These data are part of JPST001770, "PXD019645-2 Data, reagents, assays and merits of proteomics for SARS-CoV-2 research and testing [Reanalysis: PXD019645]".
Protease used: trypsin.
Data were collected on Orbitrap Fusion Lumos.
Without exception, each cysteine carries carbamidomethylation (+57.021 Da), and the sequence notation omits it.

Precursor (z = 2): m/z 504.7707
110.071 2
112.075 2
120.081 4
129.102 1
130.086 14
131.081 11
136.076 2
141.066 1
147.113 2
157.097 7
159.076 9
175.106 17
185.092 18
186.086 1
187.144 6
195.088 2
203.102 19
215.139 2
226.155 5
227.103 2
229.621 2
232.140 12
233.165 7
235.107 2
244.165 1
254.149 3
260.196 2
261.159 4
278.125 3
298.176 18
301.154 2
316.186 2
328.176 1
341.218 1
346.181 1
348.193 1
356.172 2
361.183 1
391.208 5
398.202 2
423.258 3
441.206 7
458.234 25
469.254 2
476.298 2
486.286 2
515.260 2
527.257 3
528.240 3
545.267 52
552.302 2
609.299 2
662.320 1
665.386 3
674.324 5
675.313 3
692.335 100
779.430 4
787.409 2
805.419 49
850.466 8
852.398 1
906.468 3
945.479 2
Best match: SAANLEYLK [very likely, 90%]
Mods: none | Molecular formula: C45H73N11O15 | Theoretical neutral mass: 1007.5288 Da | Error: -1.9 ppm | Bond coverage: 7 of 8
Matched peaks: 129.102 -> y_1-H2O, 130.086 -> y_1-NH3, 131.081 -> a_2, 136.076 -> Imm-Y, 141.066 -> b_2-H2O, 147.113 -> y_1, 159.076 -> b_2, 260.196 -> y_2, 423.258 -> y_3, 552.302 -> y_4, 665.386 -> y_5, 779.430 -> y_6, 850.466 -> y_7